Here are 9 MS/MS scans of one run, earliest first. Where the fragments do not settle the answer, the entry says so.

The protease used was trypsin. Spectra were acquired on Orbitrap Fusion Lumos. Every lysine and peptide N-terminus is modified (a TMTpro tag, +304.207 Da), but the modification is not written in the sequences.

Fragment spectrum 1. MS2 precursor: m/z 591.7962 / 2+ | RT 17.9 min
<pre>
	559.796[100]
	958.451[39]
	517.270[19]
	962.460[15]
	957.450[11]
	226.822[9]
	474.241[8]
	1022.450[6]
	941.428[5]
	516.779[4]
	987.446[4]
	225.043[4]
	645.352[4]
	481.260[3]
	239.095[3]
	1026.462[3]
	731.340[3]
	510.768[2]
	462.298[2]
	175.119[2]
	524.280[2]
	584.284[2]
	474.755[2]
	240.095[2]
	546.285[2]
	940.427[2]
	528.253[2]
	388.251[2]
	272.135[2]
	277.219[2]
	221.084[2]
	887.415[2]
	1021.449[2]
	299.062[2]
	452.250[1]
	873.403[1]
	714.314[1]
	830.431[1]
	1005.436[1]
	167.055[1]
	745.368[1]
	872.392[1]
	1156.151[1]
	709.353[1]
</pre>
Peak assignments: 175.119 (y1 +R); 474.241 (y4 +GQN); 731.340 (y6 +QE); 452.250 (b1 +M(ox)); 709.353 (b3 +QE); 272.135 (y2-NH3); 714.314 (y6-NH3); 645.352 (b3-CH4SO); 830.431 (b5-CH4SO); 559.796 (prec-CH4SO^2)
Peptide matches:
* M(ox)QEGQNR - high, 90%

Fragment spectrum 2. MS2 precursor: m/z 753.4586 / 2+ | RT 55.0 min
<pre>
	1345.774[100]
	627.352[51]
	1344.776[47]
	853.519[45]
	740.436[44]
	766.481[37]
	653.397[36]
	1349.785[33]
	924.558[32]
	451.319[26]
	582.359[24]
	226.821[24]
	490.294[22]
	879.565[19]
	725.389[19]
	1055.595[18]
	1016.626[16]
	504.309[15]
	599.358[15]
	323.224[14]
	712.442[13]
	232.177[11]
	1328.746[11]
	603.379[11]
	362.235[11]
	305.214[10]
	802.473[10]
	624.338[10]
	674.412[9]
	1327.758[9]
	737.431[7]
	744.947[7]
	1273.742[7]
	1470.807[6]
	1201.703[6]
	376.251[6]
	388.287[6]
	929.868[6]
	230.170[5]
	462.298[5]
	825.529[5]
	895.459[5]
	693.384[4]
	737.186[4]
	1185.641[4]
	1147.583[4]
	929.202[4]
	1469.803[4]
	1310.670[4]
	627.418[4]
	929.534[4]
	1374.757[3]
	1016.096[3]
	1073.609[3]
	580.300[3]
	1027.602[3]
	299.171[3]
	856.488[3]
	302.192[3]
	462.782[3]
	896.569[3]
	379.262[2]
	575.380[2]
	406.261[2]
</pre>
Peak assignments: 451.319 (y1 +K); 582.359 (y2 +M); 653.397 (y3 +A); 766.481 (y4 +L); 879.565 (y5 +L); 1016.626 (y6 +H); 362.235 (b1 +G); 490.294 (b2 +Q); 627.352 (b3 +H); 740.436 (b4 +L); 853.519 (b5 +L); 924.558 (b6 +A); 462.782 (b6^2); 1055.595 (b7 +M); 462.298 (a2); 599.358 (a3); 712.442 (a4); 825.529 (a5); 1027.602 (a7); 744.947 (prec-NH3^2); 305.214 (cleaved tag)
Peptide matches:
* GQHLLAMK - very high, 99%

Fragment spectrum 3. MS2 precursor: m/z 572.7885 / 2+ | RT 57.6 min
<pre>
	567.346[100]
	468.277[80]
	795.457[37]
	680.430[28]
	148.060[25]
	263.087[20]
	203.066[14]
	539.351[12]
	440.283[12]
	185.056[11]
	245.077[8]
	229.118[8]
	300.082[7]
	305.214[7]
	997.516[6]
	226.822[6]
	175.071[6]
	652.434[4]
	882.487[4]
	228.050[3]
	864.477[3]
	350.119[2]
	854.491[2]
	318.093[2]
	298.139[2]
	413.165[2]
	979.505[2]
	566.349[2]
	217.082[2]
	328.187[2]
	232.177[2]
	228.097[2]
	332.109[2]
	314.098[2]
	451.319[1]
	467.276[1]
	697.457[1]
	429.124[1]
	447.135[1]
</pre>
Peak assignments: 148.060 (y1 +E); 263.087 (y2 +D); 350.119 (y3 +S); 468.277 (b1 +Y); 567.346 (b2 +V); 680.430 (b3 +L); 795.457 (b4 +D); 882.487 (b5 +S); 997.516 (b6 +D); 245.077 (y2-H2O); 332.109 (y3-H2O); 447.135 (y4-H2O); 864.477 (b5-H2O); 979.505 (b6-H2O); 440.283 (a1); 539.351 (a2); 652.434 (a3); 854.491 (a5); 175.071 (internal DS-CO); 185.056 (internal DS-H2O); 203.066 (internal DS); 229.118 (internal LD); 300.082 (internal DSD-H2O); 318.093 (internal DSD); 328.187 (internal VLD); 305.214 (cleaved tag)
Peptide matches:
* YVLDSDE - very high, 99%

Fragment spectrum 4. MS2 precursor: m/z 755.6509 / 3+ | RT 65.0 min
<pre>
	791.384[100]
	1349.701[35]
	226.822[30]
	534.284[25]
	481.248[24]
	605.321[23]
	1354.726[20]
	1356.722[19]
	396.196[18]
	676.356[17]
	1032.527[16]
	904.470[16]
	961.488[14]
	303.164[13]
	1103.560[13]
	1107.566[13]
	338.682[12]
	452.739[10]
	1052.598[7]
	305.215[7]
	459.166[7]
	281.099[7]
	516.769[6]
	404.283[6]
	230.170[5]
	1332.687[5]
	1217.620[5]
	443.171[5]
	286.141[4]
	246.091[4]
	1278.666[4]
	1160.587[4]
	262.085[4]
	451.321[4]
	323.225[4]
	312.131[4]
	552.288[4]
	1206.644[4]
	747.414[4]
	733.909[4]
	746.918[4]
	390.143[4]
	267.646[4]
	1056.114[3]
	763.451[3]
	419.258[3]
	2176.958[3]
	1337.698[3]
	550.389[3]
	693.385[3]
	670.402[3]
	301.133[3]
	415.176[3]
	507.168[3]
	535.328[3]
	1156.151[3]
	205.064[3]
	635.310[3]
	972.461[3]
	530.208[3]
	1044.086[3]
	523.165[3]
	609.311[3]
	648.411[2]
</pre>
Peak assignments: 281.099 (y2 +MM); 419.258 (b1 +N); 534.284 (b2 +D); 605.321 (b3 +A); 676.356 (b4 +A); 791.384 (b5 +D); 904.470 (b6 +L); 961.488 (b7 +G); 1032.527 (b8 +A); 1103.560 (b9 +A); 1160.587 (b10 +G); 205.064 (internal GM(ox)); 246.091 (internal GGM); 262.085 (internal GGM(ox)); 286.141 (internal DLG); 305.215 (cleaved tag)
Peptide matches:
* NDAADLGAAGGM(ox)GGM(ox)GGMGGMM - very low, 30%
* NDAADLGAAGGM(ox)GGMGGM(ox)GGMM - very low, 30%
* NDAADLGAAGGMGGM(ox)GGM(ox)GGMM - very low, 25%
Too few site-determining ions to place the modification firmly.

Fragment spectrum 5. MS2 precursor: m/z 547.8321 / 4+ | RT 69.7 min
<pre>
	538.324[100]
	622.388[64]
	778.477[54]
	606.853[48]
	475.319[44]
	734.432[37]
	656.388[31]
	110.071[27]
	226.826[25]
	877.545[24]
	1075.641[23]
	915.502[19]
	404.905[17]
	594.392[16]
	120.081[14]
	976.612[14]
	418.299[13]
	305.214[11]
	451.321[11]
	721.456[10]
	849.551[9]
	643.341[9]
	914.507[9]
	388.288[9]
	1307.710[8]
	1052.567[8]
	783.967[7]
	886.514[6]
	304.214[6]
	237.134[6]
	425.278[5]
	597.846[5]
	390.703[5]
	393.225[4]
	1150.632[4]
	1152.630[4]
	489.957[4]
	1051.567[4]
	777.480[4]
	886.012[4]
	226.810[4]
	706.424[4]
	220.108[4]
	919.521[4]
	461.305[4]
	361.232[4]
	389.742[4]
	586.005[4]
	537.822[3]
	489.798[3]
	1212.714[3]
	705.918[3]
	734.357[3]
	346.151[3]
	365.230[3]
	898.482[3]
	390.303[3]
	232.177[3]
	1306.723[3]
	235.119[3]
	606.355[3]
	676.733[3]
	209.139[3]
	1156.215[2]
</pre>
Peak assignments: 451.321 (y1 +K); 304.214 (y2^2 +R); 849.551 (y4 +LE); 425.278 (y4^2); 489.798 (y5^2 +E); 1075.641 (y6 +P); 538.324 (y6^2); 606.853 (y7^2 +H); 404.905 (y7^3); 656.388 (y8^2 +V); 705.918 (y9^2 +V); 734.432 (y10^2 +G); 489.957 (y10^3); 783.967 (y11^2 +V); 886.012 (y13^2 +GF); 418.299 (b1 +I); 475.319 (b2 +G); 622.388 (b3 +F); 721.456 (b4 +V); 778.477 (b5 +G); 877.545 (b6 +V); 976.612 (b7 +V); 597.846 (y7-H2O^2); 390.303 (a1); 594.392 (a3); 209.139 (internal VH-CO); 235.119 (internal HP); 237.134 (internal VH); 393.225 (internal GVVH); 110.071 (immonium H); 120.081 (immonium F); 305.214 (cleaved tag); 706.424 (y9^2 13C); 886.514 (y13^2 13C)
Peptide matches:
* IGFVGVVHPELERK - very high, 99%

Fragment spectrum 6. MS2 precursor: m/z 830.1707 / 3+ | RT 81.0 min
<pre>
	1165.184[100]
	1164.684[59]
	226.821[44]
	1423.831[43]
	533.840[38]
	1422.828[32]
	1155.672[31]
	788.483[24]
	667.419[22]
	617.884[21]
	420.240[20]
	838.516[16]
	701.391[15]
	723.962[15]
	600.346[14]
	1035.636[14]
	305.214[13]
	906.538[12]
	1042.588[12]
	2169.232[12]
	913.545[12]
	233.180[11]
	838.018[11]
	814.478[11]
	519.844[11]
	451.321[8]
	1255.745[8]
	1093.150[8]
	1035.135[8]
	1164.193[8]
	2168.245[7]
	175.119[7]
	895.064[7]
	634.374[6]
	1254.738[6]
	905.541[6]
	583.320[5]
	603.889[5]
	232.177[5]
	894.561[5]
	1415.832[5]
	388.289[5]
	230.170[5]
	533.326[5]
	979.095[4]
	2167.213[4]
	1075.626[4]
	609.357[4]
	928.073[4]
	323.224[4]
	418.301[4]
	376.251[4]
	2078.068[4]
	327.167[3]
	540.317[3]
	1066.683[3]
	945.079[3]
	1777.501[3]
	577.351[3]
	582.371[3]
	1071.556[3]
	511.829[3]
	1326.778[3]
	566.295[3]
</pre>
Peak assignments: 175.119 (y1 +R); 600.346 (y5); 701.391 (y6 +T); 814.478 (y7 +I); 913.545 (y8 +V); 1042.588 (y9 +E); 1155.672 (y10 +L); 1254.738 (y11 +V); 1422.828 (y13 +PA); 928.073 (y14^2 +K); 1035.135 (y16^2 +LT); 420.240 (b1 +D); 533.326 (b2 +L); 634.374 (b3 +T); 1066.683 (b4 +K); 533.840 (b4^2); 582.371 (b5^2 +P); 617.884 (b6^2 +A); 667.419 (b7^2 +V); 723.962 (b8^2 +L); 788.483 (b9^2 +E); 838.018 (b10^2 +V); 894.561 (b11^2 +I); 945.079 (b12^2 +T); 583.320 (y5-NH3); 327.167 (internal PTQ); 609.357 (internal PAVLEV); 305.214 (cleaved tag); 838.516 (b10^2 13C); 895.064 (b11^2 13C); 1035.636 (y16^2 13C); 1255.745 (y11 13C); 1423.831 (y13 13C)
Peptide matches:
* DLTKPAVLEVITPTQVR - very high, 99%

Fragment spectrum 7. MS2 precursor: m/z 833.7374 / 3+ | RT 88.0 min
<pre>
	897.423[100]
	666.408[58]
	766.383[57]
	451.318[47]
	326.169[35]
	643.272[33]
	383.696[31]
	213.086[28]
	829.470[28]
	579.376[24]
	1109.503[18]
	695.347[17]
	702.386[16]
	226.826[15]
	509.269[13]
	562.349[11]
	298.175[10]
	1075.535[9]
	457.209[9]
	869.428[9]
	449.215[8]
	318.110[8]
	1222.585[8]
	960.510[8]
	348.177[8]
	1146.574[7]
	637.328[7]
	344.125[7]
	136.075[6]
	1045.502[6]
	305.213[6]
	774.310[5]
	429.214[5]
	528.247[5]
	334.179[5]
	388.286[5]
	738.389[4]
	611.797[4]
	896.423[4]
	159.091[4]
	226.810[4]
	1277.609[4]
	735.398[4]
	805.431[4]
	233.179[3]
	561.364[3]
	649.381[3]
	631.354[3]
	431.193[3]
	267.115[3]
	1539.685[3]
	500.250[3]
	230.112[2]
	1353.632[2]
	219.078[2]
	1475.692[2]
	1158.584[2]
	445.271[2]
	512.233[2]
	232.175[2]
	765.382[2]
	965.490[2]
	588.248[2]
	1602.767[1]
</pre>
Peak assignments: 451.318 (y1 +K); 579.376 (y2 +Q); 666.408 (y3 +S); 829.470 (y4 +Y); 960.510 (y5 +M); 1075.535 (y6 +D); 1146.574 (y7 +A); 1277.609 (y8 +M); 1602.767 (y11 +PDL); 509.269 (b2 +GM(ox)); 695.347 (b3 +W); 766.383 (b4 +A); 897.423 (b5 +M); 1109.503 (b7 +PD); 1222.585 (b8 +L); 1353.632 (b9 +M); 1539.685 (b11 +AD); 561.364 (y2-H2O); 562.349 (y2-NH3); 649.381 (y3-NH3); 445.271 (b2-CH4SO); 702.386 (b4-CH4SO); 1045.502 (b7-CH4SO); 1158.584 (b8-CH4SO); 1475.692 (b11-CH4SO); 738.389 (a4); 869.428 (a5); 213.086 (internal PD); 318.110 (internal MAD); 326.169 (internal PDL); 344.125 (internal MPD); 431.193 (internal DLMA); 457.209 (internal MPDL); 528.247 (internal PDLMA); 643.272 (internal PDLMAD); 136.075 (immonium Y); 159.091 (immonium W); 305.213 (cleaved tag)
Peptide matches:
* GM(ox)WAMPDLMADMYSQK - very high, 99%

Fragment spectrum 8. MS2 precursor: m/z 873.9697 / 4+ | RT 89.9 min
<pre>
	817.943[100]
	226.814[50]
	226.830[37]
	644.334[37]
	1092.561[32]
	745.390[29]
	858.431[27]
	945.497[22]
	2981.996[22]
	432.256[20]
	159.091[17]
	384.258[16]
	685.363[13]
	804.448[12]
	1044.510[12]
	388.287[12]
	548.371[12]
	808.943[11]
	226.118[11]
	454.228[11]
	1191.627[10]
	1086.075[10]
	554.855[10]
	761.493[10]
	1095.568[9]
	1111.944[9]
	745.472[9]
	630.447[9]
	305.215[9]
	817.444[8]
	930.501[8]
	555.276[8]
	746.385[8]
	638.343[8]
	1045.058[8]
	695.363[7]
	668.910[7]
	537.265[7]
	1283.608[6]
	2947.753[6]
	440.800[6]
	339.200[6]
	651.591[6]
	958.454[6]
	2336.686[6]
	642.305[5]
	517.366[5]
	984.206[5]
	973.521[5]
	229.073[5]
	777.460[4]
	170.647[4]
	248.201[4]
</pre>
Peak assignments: 432.256 (y4); 644.334 (y6 +PD); 745.390 (y7 +T); 945.497 (y9 +SI); 1092.561 (y10 +F); 1191.627 (y11 +V); 817.444 (y15^2); 638.343 (b3 +AFD); 695.363 (b4 +G); 858.431 (b5 +Y); 1044.510 (b6 +W); 817.943 (b9^2 +GTK); 930.501 (b11^2 +PQ); 808.943 (b9-H2O^2); 1086.075 (b14-H2O^2); 226.118 (internal PQ); 339.200 (internal PQI); 454.228 (internal PQID); 555.276 (internal PQIDT); 777.460 (internal WGTK); 159.091 (immonium W); 305.215 (cleaved tag)
Peptide matches:
* AFDGYWGTKPQIDTLVFSITPDASVR - high, 90%

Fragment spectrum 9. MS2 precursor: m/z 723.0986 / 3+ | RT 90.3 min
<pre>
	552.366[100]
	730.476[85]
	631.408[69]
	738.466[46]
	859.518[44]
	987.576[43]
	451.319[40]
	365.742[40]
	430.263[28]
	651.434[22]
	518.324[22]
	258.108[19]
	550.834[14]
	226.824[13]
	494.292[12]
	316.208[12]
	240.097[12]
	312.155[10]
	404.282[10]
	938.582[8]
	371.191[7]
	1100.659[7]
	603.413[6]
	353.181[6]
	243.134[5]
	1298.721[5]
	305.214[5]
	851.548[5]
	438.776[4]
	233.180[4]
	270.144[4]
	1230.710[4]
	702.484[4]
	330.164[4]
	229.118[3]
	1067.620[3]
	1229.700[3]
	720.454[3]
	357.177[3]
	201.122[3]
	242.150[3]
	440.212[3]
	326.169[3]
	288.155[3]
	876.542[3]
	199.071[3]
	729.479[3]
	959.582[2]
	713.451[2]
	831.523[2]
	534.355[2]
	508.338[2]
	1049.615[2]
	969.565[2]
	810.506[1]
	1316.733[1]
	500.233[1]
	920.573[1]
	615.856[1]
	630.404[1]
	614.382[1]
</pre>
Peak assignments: 451.319 (y1 +K); 552.366 (y2 +T); 651.434 (y3 +V); 738.466 (y4 +S); 851.548 (y5 +L); 938.582 (y6 +S); 1067.620 (y7 +E); 404.282 (b1 +V); 518.324 (b2 +N); 631.408 (b3 +L); 730.476 (b4 +V); 859.518 (b5 +E); 987.576 (b6 +Q); 1100.659 (b7 +L); 1229.700 (b8 +E); 1316.733 (b9 +S); 534.355 (y2-H2O); 720.454 (y4-H2O); 920.573 (y6-H2O); 1049.615 (y7-H2O); 614.382 (b3-NH3); 713.451 (b4-NH3); 969.565 (b6-H2O); 1298.721 (b9-H2O); 603.413 (a3); 702.484 (a4); 831.523 (a5); 959.582 (a6); 201.122 (internal SL); 229.118 (internal VE); 240.097 (internal EQ-H2O); 242.150 (internal QL); 243.134 (internal LE); 258.108 (internal EQ); 270.144 (internal SLS-H2O); 288.155 (internal SLS); 312.155 (internal LES-H2O); 330.164 (internal LES); 353.181 (internal EQL-H2O); 357.177 (internal VEQ); 371.191 (internal EQL); 500.233 (internal EQLE); 305.214 (cleaved tag); 1230.710 (b8 13C)
Peptide matches:
* VNLVEQLESLSVTK - very high, 99%